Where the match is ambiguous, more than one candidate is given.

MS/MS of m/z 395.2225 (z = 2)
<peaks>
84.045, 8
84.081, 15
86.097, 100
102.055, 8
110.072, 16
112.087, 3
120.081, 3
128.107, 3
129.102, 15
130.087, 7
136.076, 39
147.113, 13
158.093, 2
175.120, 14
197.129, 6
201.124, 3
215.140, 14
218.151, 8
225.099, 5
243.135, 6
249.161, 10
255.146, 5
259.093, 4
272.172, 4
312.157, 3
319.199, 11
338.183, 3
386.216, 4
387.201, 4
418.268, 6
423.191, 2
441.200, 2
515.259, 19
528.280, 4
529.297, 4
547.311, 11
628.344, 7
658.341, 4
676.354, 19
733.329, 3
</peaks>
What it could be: {"IEEVTAK": 0.99}
PTMs: none
Elemental formula: C34H60N8O13
Theoretical neutral mass: 788.4280 Da
Share of listed intensity explained: 62%
Identified fragments: Imm-E-H2O (84.045), Imm-K-NH3 (84.081), Imm-L/I (86.097), Imm-E (102.055), y1-H2O (129.102), y1-NH3 (130.087), y1 (147.113), y2-NH3 (201.124), a2 (215.140), y2 (218.151), b2 (243.135), int. EE (259.093), y3 (319.199), p-H2O²⁺ (386.216), y4 (418.268), y5-H2O (529.297), y5 (547.311), y6-H2O (658.341), y6 (676.354)

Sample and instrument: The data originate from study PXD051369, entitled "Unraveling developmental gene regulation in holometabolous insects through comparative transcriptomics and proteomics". The sample is from Bombyx mori. Experimental condition: material: whole animal; time: pupa, day 3 post-pupation; stage: pupa. Proteins were cut into peptides with trypsin. Fragmentation by HCD; spectra measured on Orbitrap Exploris 480.